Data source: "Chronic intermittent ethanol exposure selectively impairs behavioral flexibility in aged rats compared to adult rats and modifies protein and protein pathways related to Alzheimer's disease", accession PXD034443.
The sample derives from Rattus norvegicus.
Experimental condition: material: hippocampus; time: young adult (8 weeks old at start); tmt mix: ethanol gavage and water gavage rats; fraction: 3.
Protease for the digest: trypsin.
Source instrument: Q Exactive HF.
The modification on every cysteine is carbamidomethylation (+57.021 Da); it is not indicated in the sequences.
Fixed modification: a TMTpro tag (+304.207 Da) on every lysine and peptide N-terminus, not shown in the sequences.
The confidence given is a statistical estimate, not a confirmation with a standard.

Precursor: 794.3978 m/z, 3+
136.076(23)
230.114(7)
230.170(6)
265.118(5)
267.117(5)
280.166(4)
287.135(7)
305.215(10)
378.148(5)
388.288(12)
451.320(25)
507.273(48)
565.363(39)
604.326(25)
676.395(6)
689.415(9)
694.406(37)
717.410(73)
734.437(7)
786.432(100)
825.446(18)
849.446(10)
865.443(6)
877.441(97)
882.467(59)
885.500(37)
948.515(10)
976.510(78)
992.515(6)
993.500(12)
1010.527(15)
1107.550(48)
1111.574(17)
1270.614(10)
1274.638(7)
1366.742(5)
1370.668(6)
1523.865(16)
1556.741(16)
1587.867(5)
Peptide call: SDPLCVMYTQGMENK
Estimated probability: 0.99
Modified residues: only the fixed ones
Formula: C89[13C]14H167N21[15N]4O32S3
Error: -0.3 ppm
Share of listed intensity explained: 78%
Bonds covered: 13 of 14
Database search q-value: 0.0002
Protein: Copine-5 (Cpne5, A0A8I6A0U5)
Position in protein: 43-57
Species: Rattus norvegicus
Precursor neutral mass: 2380.172 Da
Stretches of unproven order: S1-D2
Peak labels: imm(Y) at 136.076 | internal-TQ at 230.114 | internal-YT at 265.118 | internal-TQG at 287.135 | cleaved tag at 305.215 | y1 at 451.320 | b2 at 507.273 | y2 at 565.363 | b3 at 604.326 | y3-H2O at 676.395 | a4 at 689.415 | y3 at 694.406 | b4 at 717.410 | y4 at 825.446 | a5 at 849.446 | y5-NH3 at 865.443 | b5 at 877.441 | y5 at 882.467 | a6 at 948.515 | b6 at 976.510 | y6-H2O at 992.515 | y6-NH3 at 993.500 | y6 at 1010.527 | b7 at 1107.550 | y7 at 1111.574 | b8 at 1270.614 | y8 at 1274.638 | b11 at 1556.741